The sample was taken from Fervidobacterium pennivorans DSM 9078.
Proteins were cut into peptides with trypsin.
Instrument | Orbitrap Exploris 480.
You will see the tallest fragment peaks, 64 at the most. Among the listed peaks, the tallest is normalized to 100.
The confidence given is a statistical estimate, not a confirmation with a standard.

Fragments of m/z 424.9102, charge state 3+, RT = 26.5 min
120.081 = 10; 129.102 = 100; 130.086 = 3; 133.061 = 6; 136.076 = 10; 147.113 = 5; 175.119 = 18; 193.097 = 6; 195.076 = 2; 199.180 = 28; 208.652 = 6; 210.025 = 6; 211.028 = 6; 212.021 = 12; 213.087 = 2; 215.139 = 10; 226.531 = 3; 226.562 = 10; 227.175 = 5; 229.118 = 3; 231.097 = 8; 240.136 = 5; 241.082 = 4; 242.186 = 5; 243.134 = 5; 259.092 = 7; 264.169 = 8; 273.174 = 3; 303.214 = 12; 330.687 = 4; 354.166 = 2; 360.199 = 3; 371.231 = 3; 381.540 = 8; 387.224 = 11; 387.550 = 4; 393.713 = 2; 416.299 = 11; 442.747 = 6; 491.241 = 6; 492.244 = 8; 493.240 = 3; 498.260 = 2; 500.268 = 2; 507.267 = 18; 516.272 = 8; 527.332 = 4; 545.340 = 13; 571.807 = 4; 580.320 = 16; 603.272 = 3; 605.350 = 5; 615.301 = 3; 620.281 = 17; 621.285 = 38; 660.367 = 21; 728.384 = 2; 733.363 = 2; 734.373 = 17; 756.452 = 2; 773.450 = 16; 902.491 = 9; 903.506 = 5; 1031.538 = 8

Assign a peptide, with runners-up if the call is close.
{"LKEELDELKR": "very high, 99%"}

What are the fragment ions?
175.119 y1 | 208.652 y3^2 | 242.186 b2 | 264.169 y4-H2O^2 | 273.174 y4^2 | 303.214 y2 | 330.687 y5^2 | 371.231 b3 | 416.299 y3 | 442.747 y7-H2O^2 | 500.268 b4 | 507.267 y8-H2O^2 | 516.272 y8^2 | 527.332 y4-H2O | 545.340 y4 | 571.807 y9-NH3^2 | 580.320 y9^2 | 660.367 y5 | 728.384 b6 | 773.450 y6 | 902.491 y7 | 1031.538 y8

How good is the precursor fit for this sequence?
m/z (calc) = 424.9101; error = +0.2 ppm.

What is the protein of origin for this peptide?
Transcription elongation factor GreA (greA, H9UDF0), residues 14 to 23.